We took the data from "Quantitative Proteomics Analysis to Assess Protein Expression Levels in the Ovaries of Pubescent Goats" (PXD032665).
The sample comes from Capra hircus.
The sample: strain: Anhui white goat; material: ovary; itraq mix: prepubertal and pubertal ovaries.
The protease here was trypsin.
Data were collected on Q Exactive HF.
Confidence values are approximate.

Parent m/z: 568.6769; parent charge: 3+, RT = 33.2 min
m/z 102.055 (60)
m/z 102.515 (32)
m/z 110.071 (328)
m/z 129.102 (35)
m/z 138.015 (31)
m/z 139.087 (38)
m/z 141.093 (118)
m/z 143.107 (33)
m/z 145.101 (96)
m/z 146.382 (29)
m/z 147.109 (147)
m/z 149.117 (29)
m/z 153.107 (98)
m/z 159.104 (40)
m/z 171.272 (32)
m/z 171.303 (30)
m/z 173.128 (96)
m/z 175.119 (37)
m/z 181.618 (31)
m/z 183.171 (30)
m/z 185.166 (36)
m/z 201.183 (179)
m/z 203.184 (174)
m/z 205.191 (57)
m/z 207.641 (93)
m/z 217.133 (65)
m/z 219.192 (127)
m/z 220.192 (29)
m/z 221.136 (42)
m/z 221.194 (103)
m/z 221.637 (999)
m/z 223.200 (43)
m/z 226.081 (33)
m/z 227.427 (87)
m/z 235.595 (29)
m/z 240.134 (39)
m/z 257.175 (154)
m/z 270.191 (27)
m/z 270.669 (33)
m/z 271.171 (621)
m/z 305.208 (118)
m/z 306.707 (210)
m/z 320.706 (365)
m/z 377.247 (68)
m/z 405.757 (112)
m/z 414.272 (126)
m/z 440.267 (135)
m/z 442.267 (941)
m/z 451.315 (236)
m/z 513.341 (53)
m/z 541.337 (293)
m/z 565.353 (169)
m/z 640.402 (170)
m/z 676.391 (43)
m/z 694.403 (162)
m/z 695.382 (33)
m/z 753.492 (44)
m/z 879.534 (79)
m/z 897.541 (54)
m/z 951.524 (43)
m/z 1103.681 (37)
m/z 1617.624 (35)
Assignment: (itraq8)-HVVLGSIENK(itraq8) 99%
PTMs: an iTRAQ 8-plex tag on the N-terminus and an iTRAQ 8-plex tag on K10
Intensity explained: 66%
Bond coverage: 9 of 9
Organism: Capra hircus
Measured neutral mass: 1703.009 Da
Fragment assignments: 102.06 = E immonium, 110.07 = H immonium, 221.64 = b1^2, 271.17 = b2^2, 305.21 = cleaved tag, 320.71 = b3^2, 377.25 = b4^2, 405.76 = b5^2, 414.27 = a1, 440.27 = b6-H2O^2, 442.27 = b1, 451.32 = y1, 513.34 = a2, 541.34 = b2, 565.35 = y2, 640.40 = b3, 676.39 = y3-H2O, 694.40 = y3, 753.49 = b4, 879.53 = b6-H2O, 897.54 = b6, 951.52 = y6